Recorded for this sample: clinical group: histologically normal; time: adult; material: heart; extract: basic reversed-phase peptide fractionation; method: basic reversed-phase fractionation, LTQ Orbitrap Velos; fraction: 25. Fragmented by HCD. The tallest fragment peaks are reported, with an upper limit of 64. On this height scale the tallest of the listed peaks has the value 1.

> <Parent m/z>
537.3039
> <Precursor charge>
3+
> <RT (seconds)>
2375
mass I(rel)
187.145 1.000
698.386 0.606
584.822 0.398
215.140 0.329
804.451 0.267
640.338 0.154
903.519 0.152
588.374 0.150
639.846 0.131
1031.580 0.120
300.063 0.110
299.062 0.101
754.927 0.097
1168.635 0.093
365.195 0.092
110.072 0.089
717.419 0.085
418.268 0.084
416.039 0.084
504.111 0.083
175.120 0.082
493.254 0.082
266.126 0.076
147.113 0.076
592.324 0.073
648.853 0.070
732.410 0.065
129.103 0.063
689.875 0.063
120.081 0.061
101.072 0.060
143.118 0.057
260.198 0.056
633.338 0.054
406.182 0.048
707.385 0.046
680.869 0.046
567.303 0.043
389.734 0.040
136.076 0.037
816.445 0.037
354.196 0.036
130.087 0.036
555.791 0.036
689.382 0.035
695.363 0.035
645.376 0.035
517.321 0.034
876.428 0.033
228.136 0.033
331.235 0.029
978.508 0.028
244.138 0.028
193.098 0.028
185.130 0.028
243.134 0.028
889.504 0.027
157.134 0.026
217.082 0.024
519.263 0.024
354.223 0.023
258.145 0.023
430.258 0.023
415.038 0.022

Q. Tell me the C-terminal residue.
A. Lysine (K)

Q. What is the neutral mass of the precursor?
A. 1608.890 Da. Working: subtract the proton mass 1.00728 from the m/z, then multiply by 3.

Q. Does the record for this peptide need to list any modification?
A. Negative.

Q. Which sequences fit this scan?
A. TLVQHQVSEGLSALK
Est. probability: 0.99

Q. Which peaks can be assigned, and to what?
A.
immonium Q: 101.072
immonium H: 110.072
y1-H2O+: 129.103
y1-NH3+: 130.087
y1+: 147.113
internal-AL-CO: 157.134
internal-AL: 185.130
a2+: 187.145
b2+: 215.140
internal-SE: 217.082
internal-VQ: 228.136
internal-GLS: 258.145
y2+: 260.198
internal-QH: 266.126
y3+: 331.235
b6++: 354.196
internal-VQH: 365.195
y4+: 418.268
internal-VQHQ: 493.254
y11++: 584.822
y6+: 588.374
y12-H2O++: 639.846
b12++: 640.338
y12++: 648.853
b6-H2O+: 689.382
y13-NH3++: 689.875
y13++: 698.386
b6+: 707.385
y7+: 717.419
y14++: 754.927
y8+: 804.451
y9+: 903.519
y10+: 1031.580
y11+: 1168.635

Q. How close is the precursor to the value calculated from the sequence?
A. The theoretical value, m/z 537.3018, yields a relative error of +3.9 ppm.

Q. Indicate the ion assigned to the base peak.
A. m/z 187.145: a2+, the first 2 residues (TL), charge 1+, minus CO.

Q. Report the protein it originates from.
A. Protein Niban 1 (NIBAN1, Q9BZQ8), residues 281 to 295.

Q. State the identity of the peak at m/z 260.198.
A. m/z 260.198 is identified as y2+, representing the last 2 residues (LK), charge 1+.